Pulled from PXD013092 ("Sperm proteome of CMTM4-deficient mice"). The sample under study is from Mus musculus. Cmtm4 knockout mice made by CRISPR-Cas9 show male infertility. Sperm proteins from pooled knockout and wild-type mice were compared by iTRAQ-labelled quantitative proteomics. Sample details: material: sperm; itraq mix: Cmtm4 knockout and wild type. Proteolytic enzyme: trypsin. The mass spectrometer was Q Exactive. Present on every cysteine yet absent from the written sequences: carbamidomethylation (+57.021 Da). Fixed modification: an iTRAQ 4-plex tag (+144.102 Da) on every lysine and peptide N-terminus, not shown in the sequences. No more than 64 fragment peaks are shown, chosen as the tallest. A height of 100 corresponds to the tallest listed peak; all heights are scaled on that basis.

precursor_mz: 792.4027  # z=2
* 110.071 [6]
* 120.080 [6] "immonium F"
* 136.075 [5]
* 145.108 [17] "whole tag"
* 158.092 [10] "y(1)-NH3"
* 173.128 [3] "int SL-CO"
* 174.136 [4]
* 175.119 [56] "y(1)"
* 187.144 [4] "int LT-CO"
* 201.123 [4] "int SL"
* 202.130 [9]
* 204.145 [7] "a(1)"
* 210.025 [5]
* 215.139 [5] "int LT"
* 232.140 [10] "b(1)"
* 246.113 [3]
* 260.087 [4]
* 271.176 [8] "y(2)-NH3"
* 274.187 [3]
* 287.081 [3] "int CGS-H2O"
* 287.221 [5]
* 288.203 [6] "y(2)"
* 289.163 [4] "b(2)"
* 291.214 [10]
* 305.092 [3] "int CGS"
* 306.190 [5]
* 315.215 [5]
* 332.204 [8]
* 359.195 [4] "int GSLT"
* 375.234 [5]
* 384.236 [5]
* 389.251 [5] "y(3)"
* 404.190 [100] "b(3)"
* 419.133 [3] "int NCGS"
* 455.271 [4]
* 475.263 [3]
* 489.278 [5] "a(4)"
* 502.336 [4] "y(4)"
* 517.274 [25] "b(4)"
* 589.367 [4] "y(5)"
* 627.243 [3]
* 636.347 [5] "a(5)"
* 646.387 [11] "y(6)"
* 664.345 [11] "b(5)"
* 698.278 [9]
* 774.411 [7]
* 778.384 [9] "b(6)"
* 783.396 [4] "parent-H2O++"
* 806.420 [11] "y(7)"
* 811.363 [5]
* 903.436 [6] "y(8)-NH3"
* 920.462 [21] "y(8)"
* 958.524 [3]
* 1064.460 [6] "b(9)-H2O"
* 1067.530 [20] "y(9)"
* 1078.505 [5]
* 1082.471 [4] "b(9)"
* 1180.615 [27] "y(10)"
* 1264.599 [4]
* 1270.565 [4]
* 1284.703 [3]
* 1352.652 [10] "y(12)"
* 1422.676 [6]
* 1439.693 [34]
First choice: SGDLFNCGSLTIR
ID confidence: near certain
PTMs: only the fixed ones | Elemental formula: C64[13C]3H110N19[15N]O22S | Calculated monoisotopic mass: 1582.7895 Da | Precursor mass error: +0.8 ppm | Bonds covered: 12 of 12 | From protein: 2-oxoisovalerate dehydrogenase subunit beta, mitochondrial (Bckdhb, Q6P3A8) | Protein's organism: Mus musculus | Neutral mass: 1582.791 Da | Stretches of unproven order: none